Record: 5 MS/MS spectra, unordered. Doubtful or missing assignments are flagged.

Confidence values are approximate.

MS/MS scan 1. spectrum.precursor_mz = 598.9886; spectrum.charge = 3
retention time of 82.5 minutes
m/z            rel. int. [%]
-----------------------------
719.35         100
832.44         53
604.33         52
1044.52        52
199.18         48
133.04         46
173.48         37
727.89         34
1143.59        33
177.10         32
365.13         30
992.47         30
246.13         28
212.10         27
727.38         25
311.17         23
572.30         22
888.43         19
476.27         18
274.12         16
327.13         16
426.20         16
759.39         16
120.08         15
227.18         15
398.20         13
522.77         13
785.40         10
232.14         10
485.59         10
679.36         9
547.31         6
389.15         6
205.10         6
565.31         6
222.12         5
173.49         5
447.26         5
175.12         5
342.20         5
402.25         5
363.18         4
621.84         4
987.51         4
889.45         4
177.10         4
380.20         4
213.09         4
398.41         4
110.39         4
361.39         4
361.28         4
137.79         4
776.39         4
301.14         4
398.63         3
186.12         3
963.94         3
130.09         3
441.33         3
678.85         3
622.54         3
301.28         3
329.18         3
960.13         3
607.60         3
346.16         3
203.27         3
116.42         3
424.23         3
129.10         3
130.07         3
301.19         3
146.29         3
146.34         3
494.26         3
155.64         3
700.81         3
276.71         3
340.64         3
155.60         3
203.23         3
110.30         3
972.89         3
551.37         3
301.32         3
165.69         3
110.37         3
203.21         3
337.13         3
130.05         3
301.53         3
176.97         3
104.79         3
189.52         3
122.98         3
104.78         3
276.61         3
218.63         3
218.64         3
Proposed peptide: ILDPNVVGVEH[+57.0215]YGVAR - high
Peak annotations: 832.44 y15-H2O++, 1044.52 y9+, 199.18 a2+, 727.89 y13++ isotope, 1143.59 y10+, 727.38 y13++, 311.17 internal PNV, 572.30 y10++, 888.43 y7+, 327.13 internal DPN, 426.20 internal DPNV, 759.39 y6+, 227.18 b2+, 522.77 y9++, 565.31 y5+, 175.12 y1+, 342.20 b3+, 402.25 y4+, 621.84 y11++, 987.51 y8+, 380.20 y6++, 776.39 y14-NH3++, 678.85 y12++, 494.26 y8++

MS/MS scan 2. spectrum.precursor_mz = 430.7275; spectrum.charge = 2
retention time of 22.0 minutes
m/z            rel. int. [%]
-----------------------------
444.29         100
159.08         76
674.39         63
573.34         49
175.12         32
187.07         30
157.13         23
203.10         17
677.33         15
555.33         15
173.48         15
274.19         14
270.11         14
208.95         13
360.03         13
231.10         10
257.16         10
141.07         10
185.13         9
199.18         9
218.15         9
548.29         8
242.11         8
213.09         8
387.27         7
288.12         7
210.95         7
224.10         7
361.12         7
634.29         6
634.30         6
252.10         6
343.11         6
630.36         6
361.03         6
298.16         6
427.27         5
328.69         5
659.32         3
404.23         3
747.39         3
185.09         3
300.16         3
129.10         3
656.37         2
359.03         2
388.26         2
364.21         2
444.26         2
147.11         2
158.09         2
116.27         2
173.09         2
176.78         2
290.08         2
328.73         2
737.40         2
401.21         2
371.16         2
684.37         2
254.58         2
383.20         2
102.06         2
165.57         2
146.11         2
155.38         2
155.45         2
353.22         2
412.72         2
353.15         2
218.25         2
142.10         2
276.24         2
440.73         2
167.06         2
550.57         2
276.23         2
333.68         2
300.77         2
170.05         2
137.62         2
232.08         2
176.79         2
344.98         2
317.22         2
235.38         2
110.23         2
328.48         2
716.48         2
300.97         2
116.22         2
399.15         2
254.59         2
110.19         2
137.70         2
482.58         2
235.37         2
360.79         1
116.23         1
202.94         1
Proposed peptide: DATEGLVR - very high
Peak annotations: 444.29 y4+, 159.08 a2+, 674.39 y6+, 573.34 y5+, 175.12 y1+, 187.07 b2+, 203.10 internal TE-CO, 555.33 y5-H2O+, 274.19 y2+, 270.11 b3-H2O+, 231.10 internal TE, 257.16 y2-NH3+, 213.09 internal TE-H2O, 387.27 y3+, 288.12 b3+, 427.27 y4-NH3+, 328.69 y6-H2O++, 300.16 internal EGL, 656.37 y6-H2O+, 364.21 y7-H2O++, 158.09 y1-NH3+, 173.09 internal AT, 401.21 internal TEGL, 102.06 immonium E, 399.15 b4-H2O+

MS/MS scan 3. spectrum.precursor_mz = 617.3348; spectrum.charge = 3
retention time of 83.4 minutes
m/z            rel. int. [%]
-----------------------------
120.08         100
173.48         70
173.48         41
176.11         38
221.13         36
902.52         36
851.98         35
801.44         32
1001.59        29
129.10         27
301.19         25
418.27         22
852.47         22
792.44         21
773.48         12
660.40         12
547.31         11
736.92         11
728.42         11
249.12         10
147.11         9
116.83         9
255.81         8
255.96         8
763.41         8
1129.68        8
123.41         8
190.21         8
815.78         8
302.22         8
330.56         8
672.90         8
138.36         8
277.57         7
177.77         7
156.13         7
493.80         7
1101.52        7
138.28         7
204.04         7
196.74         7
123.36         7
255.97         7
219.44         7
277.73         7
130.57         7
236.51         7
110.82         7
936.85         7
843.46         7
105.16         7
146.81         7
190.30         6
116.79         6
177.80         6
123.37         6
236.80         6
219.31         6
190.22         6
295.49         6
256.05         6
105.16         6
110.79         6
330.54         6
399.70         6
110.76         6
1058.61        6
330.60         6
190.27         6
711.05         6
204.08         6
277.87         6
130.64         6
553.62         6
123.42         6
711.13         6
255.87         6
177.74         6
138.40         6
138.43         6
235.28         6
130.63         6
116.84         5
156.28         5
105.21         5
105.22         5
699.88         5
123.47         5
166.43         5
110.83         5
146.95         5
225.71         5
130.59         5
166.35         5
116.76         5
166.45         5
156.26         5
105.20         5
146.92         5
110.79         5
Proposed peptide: FTEQNTKVELLETGIK - very high
Peak annotations: 120.08 immonium F, 221.13 a2+, 902.52 y8+, 851.98 y15++, 801.44 y14++, 1001.59 y9+, 129.10 y1-H2O+, 418.27 y4+, 792.44 y14-H2O++, 773.48 y7+, 660.40 y6+, 547.31 y5+, 736.92 y13++, 728.42 y13-NH3++, 249.12 b2+, 147.11 y1+, 1129.68 y10+, 672.90 y12++

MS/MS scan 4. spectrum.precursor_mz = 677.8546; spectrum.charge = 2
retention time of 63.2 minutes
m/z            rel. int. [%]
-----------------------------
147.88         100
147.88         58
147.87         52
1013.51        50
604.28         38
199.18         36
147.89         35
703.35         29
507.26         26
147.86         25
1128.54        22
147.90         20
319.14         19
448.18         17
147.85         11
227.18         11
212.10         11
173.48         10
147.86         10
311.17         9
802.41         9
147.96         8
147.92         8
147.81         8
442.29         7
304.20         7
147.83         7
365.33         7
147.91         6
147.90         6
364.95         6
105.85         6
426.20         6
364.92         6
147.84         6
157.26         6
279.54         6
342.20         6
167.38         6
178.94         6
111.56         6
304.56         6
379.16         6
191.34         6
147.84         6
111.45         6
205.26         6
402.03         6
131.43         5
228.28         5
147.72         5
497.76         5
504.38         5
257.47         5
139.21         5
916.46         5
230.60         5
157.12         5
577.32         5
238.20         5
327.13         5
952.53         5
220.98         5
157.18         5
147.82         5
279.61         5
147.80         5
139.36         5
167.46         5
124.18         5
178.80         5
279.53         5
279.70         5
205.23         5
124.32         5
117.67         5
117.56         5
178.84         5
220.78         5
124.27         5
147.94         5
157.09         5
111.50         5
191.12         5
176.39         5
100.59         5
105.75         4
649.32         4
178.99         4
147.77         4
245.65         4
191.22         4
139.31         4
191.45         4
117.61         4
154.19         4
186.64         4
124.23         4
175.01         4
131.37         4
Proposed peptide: ILDPNVVGVEHY - very high
Peak annotations: 1013.51 y9+, 604.28 y5+, 199.18 a2+, 703.35 y6+, 507.26 y9++, 1128.54 y10+, 319.14 y2+, 448.18 y3+, 227.18 b2+, 311.17 internal PNV, 802.41 y7+, 426.20 internal DPNV, 342.20 b3+, 916.46 y8+, 327.13 internal DPN

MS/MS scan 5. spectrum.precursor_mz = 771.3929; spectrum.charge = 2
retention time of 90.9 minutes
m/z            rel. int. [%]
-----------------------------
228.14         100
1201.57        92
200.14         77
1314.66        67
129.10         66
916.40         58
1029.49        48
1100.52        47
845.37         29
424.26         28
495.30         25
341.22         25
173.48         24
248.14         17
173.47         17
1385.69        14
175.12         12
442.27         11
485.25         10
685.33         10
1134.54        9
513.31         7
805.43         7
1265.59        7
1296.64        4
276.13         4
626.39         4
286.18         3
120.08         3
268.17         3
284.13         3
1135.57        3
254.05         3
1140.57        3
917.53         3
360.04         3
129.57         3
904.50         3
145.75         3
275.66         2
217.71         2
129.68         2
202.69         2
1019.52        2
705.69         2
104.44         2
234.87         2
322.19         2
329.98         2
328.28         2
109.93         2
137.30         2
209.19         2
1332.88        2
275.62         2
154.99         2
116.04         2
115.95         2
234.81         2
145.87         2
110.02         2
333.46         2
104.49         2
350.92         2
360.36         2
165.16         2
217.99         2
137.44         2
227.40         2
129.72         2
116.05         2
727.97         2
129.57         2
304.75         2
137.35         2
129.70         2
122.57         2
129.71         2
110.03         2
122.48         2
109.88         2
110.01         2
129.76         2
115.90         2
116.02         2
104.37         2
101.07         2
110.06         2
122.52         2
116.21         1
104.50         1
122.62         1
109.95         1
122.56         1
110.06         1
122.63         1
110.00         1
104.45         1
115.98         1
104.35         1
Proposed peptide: [+57.0215]-VALTALAC[+57.0215]AEYFR - moderate
Peak annotations: 228.14 b2+, 1201.57 y10+, 200.14 a2+, 1314.66 y11+, 129.10 a1+, 916.40 y7+, 1029.49 y8+, 1100.52 y9+, 845.37 y6+, 424.26 b4-H2O+, 495.30 b5-H2O+, 341.22 b3+, 1385.69 y12+, 175.12 y1+, 442.27 b4+, 485.25 y3+, 685.33 y5+, 513.31 b5+, 1296.64 y11-H2O+, 626.39 b6+, 286.18 internal ALT, 120.08 immonium F, 268.17 internal ALT-H2O, 322.19 y2+

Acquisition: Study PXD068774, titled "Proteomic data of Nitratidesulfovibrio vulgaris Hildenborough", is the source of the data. Origin (species): Nitratidesulfovibrio vulgaris str. Hildenborough. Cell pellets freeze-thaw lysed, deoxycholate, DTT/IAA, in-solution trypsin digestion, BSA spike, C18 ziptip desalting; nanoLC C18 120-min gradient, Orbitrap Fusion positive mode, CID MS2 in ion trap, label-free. Conditions of this sample: strain: Hildenborough DSM 644; material: whole cell pellet; treatment: no sulfamethoxazole; dose: 0 µM; medium: hydrogen, acetate, sulfate; time: day 31, late stationary phase; extract: tryptic digest of crude extract. Digestion was done with trypsin. These are HCD spectra acquired on Orbitrap Fusion.